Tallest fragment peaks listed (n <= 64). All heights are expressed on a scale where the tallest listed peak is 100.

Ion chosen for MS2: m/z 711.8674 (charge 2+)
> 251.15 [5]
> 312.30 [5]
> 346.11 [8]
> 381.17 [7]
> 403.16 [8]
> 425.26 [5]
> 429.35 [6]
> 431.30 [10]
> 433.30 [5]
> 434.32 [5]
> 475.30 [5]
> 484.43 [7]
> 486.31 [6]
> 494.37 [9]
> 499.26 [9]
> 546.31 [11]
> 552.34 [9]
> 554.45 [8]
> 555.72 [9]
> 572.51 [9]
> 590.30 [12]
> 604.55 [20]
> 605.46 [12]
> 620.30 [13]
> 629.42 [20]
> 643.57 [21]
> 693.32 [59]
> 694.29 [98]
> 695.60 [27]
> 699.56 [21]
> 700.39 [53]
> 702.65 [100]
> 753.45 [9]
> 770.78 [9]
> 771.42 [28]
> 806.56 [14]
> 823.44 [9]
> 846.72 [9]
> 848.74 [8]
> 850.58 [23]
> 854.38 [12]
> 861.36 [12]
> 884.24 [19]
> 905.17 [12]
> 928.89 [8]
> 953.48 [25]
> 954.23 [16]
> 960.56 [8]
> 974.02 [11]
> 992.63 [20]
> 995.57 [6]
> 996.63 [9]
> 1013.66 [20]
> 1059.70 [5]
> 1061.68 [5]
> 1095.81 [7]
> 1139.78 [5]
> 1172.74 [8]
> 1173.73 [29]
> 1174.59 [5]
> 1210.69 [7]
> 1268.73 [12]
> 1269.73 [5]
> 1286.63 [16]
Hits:
1. K[+8.0142]LC[+57.0215]EIAPGDFEK[+8.0142]	50%
2. K[+8.0142]LC[+57.0215]ELAPGDFEK[+8.0142]	50%
Fragment annotation for the first candidate:
prec-H2O++: 702.65
y6: 700.39
y10: 1173.73
y7: 771.42
b9: 992.63
y9: 1013.66
y11: 1286.63
b11: 1268.73
y4: 546.31
y3: 431.30
y7-H2O: 753.45
y9-NH3: 996.63
y9-H2O: 995.57
b10: 1139.78
y10 M+1: 1174.59

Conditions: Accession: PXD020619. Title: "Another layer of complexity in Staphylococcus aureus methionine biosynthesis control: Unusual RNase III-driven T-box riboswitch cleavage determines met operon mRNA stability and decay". The material is from Staphylococcus aureus subsp. aureus str. Newman. Sample conditions: strain: Newman; material: cells; medium: chemically defined medium without methionine; treatment: methionine addition after methionine deprivation; dose: 10 mM methionine. The digesting enzyme was trypsin. Low-resolution MS/MS; allow 0.5 m/z on fragment masses.